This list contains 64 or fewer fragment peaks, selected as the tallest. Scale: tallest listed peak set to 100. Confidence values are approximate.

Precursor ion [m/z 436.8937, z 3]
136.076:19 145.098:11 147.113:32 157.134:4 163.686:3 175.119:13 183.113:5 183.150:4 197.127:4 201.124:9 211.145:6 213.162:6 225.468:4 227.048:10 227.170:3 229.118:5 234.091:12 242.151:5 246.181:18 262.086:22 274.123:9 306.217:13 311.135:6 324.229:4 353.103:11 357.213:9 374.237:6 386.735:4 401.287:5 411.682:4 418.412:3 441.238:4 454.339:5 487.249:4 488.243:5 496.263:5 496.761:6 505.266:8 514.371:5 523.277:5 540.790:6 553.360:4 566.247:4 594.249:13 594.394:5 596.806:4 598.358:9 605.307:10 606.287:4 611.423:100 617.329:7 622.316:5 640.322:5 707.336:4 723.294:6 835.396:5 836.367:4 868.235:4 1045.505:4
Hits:
1. VEAQLQELQVK with an aluminium ion in place of three protons (+23.958 Da); the site is not settled	very likely
Assignments: 147.113 (y1), 246.181 (y2), 374.237 (y3), 640.322 (y5), 441.238 (y7 2+), 505.266 (y8 2+), 540.790 (y9 2+), 605.307 (y10 2+), 229.118 (b2), 357.213 (y3-NH3), 622.316 (y5-H2O), 496.263 (y8-H2O 2+), 201.124 (a2), 496.761 (y8-H2O 2+ M+1)

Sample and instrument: The biological material was derived from Homo sapiens. Enzymatic digestion was performed using trypsin. Measured on Orbitrap Exploris 240 (HCD).